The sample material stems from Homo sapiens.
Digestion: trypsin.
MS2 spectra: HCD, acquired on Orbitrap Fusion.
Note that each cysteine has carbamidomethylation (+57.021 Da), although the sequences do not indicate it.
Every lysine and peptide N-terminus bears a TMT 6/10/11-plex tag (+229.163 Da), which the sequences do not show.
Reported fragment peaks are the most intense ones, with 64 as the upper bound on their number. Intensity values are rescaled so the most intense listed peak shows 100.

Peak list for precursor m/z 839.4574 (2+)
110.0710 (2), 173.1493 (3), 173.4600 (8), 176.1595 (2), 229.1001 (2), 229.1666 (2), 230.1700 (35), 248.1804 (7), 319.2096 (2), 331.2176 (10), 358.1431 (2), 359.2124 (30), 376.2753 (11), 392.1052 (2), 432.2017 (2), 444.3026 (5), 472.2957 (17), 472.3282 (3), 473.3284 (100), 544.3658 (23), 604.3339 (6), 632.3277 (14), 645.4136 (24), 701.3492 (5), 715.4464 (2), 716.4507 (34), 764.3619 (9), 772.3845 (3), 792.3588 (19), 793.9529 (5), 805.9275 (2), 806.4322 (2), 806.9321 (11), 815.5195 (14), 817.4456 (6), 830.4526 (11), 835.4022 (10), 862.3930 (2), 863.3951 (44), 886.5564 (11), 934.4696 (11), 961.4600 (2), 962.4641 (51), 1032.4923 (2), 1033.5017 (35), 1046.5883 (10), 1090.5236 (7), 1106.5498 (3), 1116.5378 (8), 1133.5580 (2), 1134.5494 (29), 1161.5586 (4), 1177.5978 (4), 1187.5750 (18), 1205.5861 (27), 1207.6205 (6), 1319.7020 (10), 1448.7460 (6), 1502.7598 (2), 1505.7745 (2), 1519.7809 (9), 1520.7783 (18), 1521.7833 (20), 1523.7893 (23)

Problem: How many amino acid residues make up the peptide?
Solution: 11 residues long.

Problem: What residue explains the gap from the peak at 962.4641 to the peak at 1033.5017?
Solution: They sit 71.0376 apart, and that matches alanine (A) (residue mass 71.0371).

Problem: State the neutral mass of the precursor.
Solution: Neutral mass = 2 × (m/z − 1.00728) = 1676.900 Da.

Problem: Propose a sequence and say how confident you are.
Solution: ELCCAVATAPK
Confidence: firm, 99%

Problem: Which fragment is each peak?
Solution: y1+ 376.2753; y2+ 473.3284; y3+ 544.3658; y4+ 645.4136; y5+ 716.4507; y6+ 815.5195; y7+ 886.5564; y8+ 1046.5883; y10+ 1319.7020; b1+ 359.2124; b2+ 472.2957; b3+ 632.3277; b4+ 792.3588; b5+ 863.3951; b6+ 962.4641; b7+ 1033.5017; b8+ 1134.5494; b9+ 1205.5861; b8-H2O+ 1116.5378; b9-H2O+ 1187.5750; a1+ 331.2176; a2+ 444.3026; a3+ 604.3339; a4+ 764.3619; a5+ 835.4022; a6+ 934.4696; a8+ 1106.5498; a9+ 1177.5978; p-H2O++ 830.4526; internal-CCA 392.1052; whole tag 230.1700

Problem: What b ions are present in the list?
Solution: b1, b2, b3, b4, b5, b6, b7, b8 and b9.